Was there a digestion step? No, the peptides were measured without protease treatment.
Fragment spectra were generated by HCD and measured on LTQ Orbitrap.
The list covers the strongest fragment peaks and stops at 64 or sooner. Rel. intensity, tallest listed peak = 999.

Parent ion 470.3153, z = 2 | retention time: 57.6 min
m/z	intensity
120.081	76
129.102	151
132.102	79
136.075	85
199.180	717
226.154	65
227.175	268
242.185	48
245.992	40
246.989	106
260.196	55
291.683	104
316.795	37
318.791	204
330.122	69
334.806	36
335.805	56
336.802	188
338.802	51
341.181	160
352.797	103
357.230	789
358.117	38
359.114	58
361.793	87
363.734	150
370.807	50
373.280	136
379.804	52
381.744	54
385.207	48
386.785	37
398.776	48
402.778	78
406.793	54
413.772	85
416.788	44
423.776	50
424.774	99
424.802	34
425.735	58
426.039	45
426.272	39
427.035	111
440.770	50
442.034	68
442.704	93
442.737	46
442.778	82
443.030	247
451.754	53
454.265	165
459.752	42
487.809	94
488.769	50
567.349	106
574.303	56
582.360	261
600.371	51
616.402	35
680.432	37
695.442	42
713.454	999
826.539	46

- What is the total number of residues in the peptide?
  Number of residues: 8.

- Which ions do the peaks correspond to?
  132.10 = y1, 260.20 = y2, 373.28 = y3, 616.40 = y5, 713.45 = y6, 357.23 = y6^2+, 826.54 = y7, 413.77 = y7^2+, 227.18 = b2, 567.35 = b5, 680.43 = b6, 242.19 = y2-18, 695.44 = y6-18, 199.18 = a2, 226.15 = internal PK, 341.18 = internal PKD, 454.27 = internal LPKD, 582.36 = internal PKDIK

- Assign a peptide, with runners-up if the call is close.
  LLPKDIKL
Confidence: 99%